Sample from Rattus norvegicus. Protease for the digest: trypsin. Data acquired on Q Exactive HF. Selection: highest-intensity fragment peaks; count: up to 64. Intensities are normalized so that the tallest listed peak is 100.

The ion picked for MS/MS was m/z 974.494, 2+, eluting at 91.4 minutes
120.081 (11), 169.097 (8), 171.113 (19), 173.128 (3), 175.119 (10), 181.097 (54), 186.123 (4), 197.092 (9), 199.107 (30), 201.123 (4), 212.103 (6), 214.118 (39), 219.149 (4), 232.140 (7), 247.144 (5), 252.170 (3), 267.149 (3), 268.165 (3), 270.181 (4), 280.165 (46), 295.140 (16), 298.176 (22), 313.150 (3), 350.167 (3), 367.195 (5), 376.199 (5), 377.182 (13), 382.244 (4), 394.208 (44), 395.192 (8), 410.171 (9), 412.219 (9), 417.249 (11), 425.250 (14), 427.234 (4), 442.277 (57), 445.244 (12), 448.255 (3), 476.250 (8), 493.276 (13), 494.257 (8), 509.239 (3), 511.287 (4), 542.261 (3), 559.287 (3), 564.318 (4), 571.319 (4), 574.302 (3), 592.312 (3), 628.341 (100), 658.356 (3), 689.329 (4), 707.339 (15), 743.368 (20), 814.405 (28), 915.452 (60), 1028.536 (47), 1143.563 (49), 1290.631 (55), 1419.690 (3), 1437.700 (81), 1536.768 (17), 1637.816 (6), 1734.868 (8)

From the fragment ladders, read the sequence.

Converting the precursor at m/z 974.494 (2+) to neutral mass gives 1946.973 Da.

y series (read from the C-terminus; start 19.018, water plus a proton):
y1 175.119: +156.101 = R
y2 232.140: +57.021 = G
y4 442.277: +210.137 = tentatively L/I + P, order unknown
y5 571.319: +129.042 = E
y6 628.341: +57.022 = G
y7 743.368: +115.027 = D
y8 814.405: +71.037 = A
y9 915.452: +101.047 = T
y10 1028.536: +113.084 = L/I
y11 1143.563: +115.027 = D
y12 1290.631: +147.068 = F
y13 1437.700: +147.069 = F
y14 1536.768: +99.068 = V
y15 1637.816: +101.048 = T
y16 1734.868: +97.052 = P
Intact peptide (MH+) less the final y ion: 213.11 = tentatively G + R, or N + V, order unknown

Stepping through the b ions from the N-terminus, beginning from a proton (1.007):
b2 214.118: +213.111 = tentatively G + R, or N + V, order unknown
b4 412.219: +198.101 = tentatively P + T, order unknown
b5 511.287: +99.068 = V
b6 658.356: +147.069 = F

Reading, N- to C-terminus: [213.111 Da]PTVFFDLTADGE[210.137 Da]GR (unresolved stretches are given as masses). Any L could be I.

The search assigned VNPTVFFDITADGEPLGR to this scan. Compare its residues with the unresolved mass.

- VN: calculated 213.111, observed 213.111
- PL: calculated 210.137, observed 210.137
Its calculated mass is 1946.974 Da, and the precursor gives 1946.973.

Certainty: firm
Assignments: {"628.341": "y6", "1437.700": "y13", "915.452": "y9", "442.277": "y4", "1290.631": "y12", "181.097": "int. PT-H2O", "1143.563": "y11", "1028.536": "y10", "280.165": "int. PTV-H2O", "394.208": "b4-H2O", "214.118": "b2", "199.107": "int. PT", "814.405": "y8", "298.176": "int. PTV", "743.368": "y7", "171.113": "int. LG", "1536.768": "y14", "295.140": "int. NPT-H2O", "707.339": "int. PTVFFD", "425.250": "y4-NH3", "493.276": "b5-H2O", "445.244": "int. PTVF", "120.081": "Imm-F", "175.119": "y1", "412.219": "b4", "410.171": "int. FFD", "197.092": "b2-NH3", "494.257": "b5-NH3", "1734.868": "y16", "395.192": "b4-NH3", "232.140": "y2", "212.103": "int. NP", "1637.816": "y15", "247.144": "int. VF", "186.123": "a2", "219.149": "int. VF-CO", "511.287": "b5", "201.123": "int. TV", "571.319": "y5", "509.239": "int. VFFD", "268.165": "int. PLG", "313.150": "int. NPT", "173.128": "int. TV-CO", "592.312": "int. PTVFF", "658.356": "b6", "1419.690": "y13-H2O"}